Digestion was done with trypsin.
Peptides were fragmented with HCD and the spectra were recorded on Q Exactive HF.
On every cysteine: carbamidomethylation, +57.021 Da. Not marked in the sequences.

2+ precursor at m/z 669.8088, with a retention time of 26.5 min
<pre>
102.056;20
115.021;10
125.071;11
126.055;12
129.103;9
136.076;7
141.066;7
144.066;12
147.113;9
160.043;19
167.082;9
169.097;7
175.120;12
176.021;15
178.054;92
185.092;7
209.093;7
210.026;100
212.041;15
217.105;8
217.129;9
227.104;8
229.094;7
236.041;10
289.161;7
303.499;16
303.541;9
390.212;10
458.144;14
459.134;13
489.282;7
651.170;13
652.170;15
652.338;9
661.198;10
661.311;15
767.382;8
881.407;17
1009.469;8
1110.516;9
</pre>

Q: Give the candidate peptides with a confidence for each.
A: NNTQNDYVTNR
Confidence: 99%
Alternative assignments: nothing close

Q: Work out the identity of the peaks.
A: y1+ (175.120), y2+ (289.161), y3+ (390.212), y4+ (489.282), y5+ (652.338), y6+ (767.382), y7+ (881.407), y8+ (1009.469), y9+ (1110.516), b2+ (229.094), immonium Y (136.076)

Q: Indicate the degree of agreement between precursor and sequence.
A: The error is +5.3 ppm, given a calculated m/z of 669.8053.

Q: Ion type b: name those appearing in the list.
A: b2.

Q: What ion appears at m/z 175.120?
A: mz=175.120; ion=y1+; description=the last residue (R), charge 1+